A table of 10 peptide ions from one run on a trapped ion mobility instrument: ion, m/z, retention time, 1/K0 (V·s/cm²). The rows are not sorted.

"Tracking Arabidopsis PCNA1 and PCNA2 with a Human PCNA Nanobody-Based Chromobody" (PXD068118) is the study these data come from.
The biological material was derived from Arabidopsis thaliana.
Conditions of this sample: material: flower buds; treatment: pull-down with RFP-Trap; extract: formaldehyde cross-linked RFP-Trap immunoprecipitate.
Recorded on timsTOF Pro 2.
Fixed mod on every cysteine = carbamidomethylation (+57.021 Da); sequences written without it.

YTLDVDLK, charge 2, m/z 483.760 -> 1/K0 0.830, RT 41.3 min
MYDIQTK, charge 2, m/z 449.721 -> 1/K0 0.810, RT 17.9 min
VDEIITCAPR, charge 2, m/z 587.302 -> 1/K0 0.881, RT 26.9 min
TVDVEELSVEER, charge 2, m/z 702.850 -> 1/K0 0.959, RT 36.1 min
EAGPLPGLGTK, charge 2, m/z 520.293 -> 1/K0 0.836, RT 32.5 min
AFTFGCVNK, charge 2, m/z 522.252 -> 1/K0 0.844, RT 33.4 min
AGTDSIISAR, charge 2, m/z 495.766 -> 1/K0 0.813, RT 20.3 min
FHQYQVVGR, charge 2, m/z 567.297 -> 1/K0 0.895, RT 16.5 min
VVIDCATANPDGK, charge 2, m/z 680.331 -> 1/K0 0.947, RT 18.9 min
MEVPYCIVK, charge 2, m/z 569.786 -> 1/K0 0.899, RT 45.0 min